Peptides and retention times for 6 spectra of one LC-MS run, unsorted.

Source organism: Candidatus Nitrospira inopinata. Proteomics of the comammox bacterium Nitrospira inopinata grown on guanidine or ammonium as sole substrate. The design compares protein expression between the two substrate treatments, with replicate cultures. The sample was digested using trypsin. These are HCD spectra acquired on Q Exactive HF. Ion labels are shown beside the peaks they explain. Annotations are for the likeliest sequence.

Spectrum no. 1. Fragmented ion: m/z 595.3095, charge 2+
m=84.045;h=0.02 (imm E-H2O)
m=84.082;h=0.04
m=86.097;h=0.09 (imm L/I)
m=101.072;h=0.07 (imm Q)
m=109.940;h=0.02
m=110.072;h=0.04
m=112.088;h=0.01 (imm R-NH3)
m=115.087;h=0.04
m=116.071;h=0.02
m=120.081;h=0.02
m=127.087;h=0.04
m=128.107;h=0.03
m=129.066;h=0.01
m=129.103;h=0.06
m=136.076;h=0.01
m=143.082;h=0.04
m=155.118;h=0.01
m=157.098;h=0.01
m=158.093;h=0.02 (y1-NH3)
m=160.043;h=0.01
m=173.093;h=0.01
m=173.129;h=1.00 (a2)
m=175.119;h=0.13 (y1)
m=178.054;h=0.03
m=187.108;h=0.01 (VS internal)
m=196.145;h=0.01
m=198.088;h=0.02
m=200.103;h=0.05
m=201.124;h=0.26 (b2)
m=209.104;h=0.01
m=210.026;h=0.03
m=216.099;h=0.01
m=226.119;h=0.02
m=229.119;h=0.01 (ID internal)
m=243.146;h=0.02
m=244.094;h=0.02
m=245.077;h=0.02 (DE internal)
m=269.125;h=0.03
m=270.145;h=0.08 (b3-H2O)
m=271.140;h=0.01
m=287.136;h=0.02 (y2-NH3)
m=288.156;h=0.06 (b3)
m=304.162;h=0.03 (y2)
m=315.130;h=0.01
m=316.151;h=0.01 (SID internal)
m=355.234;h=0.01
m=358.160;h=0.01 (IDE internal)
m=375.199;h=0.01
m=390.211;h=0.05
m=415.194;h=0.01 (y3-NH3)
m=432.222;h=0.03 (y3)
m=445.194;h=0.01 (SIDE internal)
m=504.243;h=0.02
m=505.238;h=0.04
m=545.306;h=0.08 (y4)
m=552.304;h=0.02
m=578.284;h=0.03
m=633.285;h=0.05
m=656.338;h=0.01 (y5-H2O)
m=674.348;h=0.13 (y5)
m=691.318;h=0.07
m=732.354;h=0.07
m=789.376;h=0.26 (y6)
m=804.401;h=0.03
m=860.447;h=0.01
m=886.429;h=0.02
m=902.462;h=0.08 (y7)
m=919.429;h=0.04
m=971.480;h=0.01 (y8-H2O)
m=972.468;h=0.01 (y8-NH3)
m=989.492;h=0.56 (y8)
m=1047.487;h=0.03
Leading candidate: TVSIDELQER (0.99)
tR = 28.0 min

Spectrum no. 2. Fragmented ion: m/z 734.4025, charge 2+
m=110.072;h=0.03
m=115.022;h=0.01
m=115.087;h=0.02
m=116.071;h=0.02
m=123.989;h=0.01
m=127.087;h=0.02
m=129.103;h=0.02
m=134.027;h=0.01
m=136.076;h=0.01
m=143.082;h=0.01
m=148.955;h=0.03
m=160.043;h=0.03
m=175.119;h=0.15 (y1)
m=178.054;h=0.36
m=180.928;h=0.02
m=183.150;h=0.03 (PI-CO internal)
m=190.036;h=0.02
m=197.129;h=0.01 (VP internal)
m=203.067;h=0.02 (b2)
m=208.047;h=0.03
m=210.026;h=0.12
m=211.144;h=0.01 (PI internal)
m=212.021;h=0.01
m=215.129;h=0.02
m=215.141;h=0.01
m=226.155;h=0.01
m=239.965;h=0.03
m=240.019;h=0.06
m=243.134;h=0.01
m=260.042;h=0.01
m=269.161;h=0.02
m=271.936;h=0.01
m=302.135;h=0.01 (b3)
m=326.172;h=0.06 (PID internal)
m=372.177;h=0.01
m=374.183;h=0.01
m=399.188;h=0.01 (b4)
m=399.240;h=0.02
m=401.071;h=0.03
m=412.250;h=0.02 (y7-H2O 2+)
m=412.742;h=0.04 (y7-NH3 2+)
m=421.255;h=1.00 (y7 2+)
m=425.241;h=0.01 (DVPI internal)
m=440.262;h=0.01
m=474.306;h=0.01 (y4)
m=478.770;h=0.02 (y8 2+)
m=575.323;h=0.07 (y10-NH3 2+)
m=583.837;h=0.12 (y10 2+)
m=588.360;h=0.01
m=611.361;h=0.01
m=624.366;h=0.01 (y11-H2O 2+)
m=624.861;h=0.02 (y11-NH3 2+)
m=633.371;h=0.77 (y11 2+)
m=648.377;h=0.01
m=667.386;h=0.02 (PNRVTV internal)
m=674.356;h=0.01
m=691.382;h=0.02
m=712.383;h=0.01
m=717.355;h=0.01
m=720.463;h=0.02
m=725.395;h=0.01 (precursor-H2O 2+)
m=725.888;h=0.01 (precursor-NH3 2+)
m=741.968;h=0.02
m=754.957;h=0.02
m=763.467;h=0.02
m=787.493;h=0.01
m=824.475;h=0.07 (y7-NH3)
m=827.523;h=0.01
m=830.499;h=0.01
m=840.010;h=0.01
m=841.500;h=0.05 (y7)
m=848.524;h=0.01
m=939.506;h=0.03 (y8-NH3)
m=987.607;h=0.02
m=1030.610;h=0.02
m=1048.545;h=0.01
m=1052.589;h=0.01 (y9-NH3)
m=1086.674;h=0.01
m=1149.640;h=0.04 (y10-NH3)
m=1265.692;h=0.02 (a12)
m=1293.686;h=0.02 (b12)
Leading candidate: SDVPIDPNRVTVR (0.99)
tR = 25.3 min

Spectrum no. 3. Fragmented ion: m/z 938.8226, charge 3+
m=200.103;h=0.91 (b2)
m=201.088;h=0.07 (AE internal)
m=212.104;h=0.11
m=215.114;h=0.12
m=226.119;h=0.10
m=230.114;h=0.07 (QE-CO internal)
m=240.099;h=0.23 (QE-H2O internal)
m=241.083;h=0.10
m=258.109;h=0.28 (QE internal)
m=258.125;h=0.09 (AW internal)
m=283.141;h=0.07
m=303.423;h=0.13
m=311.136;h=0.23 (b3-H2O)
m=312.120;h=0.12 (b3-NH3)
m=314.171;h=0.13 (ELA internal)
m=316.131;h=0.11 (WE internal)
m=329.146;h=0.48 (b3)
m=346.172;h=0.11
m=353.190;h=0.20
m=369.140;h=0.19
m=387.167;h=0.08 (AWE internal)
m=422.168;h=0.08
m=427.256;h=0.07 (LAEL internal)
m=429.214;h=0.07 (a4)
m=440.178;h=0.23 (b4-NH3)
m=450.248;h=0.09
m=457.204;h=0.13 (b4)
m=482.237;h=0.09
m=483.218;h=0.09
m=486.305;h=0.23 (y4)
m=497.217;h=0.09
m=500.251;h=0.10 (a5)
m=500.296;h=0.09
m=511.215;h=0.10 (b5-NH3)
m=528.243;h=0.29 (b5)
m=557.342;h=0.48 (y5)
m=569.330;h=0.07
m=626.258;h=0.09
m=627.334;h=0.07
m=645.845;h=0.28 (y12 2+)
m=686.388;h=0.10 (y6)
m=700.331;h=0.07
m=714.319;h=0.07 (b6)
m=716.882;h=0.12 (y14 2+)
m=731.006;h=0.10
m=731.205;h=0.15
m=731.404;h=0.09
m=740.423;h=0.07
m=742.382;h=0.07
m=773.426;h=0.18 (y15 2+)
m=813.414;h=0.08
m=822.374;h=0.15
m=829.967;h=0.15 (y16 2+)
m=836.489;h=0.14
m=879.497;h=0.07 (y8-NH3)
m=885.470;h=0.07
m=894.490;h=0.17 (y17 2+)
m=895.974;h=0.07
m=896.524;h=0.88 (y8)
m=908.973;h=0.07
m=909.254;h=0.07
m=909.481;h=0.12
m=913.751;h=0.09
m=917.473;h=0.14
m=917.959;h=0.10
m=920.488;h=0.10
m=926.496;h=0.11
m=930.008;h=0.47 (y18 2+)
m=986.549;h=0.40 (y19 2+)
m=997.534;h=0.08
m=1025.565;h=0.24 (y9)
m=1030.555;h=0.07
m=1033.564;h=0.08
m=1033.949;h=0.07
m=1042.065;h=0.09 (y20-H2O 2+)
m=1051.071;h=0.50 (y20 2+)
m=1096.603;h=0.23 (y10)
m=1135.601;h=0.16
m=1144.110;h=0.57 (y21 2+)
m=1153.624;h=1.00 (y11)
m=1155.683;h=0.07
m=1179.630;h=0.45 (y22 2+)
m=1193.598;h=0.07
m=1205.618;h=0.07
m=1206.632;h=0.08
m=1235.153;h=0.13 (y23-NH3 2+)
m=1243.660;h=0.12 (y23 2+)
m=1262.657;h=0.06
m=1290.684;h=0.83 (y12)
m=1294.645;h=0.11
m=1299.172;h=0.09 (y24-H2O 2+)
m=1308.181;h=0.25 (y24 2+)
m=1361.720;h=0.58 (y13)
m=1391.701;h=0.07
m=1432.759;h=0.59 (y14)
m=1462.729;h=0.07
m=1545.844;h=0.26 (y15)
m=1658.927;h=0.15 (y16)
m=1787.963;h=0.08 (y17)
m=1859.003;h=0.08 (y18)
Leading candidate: AQEQAWELAELLAAHGAEPIEAPTIR (0.99)
tR = 62.1 min

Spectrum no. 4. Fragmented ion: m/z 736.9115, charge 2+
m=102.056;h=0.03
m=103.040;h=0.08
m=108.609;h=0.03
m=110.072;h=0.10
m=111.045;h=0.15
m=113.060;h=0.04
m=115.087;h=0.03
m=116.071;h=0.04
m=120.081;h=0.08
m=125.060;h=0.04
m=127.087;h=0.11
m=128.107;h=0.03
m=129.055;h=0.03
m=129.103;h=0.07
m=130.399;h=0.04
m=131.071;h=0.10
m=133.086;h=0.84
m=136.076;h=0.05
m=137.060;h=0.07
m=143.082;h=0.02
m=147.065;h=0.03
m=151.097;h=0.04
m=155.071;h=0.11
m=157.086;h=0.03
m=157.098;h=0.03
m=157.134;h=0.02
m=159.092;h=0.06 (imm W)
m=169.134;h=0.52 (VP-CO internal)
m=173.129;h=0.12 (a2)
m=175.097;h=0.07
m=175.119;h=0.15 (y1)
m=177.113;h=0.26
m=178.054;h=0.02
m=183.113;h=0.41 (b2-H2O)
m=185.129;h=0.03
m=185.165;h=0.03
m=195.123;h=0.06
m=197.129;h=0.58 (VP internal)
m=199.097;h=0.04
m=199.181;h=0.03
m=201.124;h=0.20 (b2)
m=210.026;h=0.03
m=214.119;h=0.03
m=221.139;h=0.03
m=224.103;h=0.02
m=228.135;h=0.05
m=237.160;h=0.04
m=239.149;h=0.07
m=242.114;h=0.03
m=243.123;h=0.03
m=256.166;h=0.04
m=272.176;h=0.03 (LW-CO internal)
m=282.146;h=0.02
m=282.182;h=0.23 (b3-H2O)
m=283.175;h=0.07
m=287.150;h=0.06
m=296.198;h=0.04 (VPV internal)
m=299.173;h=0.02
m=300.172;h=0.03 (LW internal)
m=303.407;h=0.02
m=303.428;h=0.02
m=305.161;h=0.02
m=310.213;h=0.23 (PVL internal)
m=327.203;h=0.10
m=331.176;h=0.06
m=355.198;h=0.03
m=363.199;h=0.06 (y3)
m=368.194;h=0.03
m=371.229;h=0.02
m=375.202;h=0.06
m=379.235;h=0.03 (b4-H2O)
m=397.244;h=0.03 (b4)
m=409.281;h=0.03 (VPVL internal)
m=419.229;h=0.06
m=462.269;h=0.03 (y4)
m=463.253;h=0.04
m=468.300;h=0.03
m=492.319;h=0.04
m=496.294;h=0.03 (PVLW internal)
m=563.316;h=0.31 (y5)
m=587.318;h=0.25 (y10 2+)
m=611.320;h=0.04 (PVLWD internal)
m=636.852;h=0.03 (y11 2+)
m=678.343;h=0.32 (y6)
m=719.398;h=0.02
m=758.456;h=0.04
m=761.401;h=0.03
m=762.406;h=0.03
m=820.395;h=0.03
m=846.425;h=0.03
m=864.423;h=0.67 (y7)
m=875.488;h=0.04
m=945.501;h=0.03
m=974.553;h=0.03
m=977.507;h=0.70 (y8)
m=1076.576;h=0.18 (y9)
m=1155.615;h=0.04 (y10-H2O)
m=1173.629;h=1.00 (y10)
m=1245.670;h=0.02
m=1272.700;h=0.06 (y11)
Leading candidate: VTVPVLWDTVTSR (0.99)
tR = 52.6 min

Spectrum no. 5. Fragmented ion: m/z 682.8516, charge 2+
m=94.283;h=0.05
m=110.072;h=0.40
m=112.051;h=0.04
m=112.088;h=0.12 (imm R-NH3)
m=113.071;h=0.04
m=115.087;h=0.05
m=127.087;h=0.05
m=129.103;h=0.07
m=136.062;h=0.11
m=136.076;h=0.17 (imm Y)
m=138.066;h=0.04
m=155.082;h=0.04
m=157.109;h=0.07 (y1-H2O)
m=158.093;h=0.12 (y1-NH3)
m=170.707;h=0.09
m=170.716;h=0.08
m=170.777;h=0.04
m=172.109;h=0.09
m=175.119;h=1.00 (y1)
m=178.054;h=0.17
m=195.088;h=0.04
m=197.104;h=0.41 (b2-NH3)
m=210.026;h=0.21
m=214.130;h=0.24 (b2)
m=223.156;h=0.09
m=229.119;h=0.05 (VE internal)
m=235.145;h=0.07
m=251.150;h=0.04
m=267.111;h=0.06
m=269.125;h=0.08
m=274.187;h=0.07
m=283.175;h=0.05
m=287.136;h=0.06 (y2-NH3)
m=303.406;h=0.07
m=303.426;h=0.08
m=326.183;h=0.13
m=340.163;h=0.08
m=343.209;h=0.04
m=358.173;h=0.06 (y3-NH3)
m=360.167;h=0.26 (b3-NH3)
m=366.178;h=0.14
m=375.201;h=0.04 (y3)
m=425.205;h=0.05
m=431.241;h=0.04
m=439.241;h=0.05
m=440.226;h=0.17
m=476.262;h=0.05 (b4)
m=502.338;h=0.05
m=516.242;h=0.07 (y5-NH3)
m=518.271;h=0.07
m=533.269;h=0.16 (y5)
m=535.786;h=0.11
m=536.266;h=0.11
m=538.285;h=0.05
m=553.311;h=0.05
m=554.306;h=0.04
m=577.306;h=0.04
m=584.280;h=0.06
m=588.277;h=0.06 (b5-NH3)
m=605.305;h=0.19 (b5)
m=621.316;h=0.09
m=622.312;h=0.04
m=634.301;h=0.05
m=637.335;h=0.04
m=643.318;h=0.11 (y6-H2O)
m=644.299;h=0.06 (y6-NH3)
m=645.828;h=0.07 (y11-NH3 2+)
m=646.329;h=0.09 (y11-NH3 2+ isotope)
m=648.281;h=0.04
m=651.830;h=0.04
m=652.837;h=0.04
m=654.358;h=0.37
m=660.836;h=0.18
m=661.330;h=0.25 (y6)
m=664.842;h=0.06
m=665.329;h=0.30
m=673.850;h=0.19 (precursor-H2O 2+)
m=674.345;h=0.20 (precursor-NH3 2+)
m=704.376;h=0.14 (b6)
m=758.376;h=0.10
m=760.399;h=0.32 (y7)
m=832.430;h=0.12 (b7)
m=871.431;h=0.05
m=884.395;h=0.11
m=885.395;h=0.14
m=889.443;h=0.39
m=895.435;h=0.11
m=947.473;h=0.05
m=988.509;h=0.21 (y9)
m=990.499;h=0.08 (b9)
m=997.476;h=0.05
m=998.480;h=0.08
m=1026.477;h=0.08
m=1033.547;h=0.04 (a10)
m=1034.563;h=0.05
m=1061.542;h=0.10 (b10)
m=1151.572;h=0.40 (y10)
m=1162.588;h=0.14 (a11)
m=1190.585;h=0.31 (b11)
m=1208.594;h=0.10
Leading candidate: GRYVEVQGTAER (0.99)
tR = 13.0 min

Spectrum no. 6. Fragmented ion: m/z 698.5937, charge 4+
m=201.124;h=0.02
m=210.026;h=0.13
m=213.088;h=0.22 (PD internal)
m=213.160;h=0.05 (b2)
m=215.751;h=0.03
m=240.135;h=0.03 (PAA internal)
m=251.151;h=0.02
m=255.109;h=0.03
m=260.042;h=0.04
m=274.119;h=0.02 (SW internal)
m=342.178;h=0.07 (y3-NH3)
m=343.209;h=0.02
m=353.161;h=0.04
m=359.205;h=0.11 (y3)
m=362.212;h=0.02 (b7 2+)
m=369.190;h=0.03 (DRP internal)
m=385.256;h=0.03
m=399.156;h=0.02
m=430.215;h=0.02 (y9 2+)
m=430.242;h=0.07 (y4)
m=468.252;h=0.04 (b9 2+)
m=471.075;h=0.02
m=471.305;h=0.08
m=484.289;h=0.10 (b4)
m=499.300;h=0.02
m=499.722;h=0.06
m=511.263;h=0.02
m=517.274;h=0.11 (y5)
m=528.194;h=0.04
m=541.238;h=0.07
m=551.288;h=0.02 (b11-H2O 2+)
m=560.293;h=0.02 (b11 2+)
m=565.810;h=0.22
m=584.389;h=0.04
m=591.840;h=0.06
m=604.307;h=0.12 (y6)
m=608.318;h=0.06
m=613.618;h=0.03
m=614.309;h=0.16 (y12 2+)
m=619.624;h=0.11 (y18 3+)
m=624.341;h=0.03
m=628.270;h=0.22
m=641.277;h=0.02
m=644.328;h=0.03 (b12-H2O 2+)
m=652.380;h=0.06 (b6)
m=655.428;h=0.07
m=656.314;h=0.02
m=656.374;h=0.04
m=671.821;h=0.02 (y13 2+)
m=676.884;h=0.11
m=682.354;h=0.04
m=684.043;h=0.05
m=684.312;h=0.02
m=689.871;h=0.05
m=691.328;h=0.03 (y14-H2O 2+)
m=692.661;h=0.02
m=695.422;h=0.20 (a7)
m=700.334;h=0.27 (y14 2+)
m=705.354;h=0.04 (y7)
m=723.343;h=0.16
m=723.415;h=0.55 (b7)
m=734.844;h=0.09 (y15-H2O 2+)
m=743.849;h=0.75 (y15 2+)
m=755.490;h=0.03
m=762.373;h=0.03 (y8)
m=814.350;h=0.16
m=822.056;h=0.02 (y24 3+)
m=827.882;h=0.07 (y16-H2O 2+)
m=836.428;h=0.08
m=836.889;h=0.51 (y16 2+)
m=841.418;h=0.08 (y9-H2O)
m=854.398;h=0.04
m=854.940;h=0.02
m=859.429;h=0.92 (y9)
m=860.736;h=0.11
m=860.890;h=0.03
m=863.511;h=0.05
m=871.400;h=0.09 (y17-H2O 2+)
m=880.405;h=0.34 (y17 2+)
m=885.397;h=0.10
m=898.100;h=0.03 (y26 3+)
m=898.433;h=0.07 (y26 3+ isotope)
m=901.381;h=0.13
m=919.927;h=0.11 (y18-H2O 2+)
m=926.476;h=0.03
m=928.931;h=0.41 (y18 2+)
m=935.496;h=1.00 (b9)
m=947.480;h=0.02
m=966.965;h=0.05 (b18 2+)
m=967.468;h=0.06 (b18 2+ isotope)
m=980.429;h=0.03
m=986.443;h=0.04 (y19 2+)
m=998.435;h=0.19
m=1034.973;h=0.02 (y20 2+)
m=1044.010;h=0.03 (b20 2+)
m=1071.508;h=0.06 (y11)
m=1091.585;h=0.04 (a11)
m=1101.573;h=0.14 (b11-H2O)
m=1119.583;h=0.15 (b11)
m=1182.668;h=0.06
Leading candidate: VLDRPAAPDPSWSGDRPDPGTSSAPSR (0.99)
tR = 26.7 min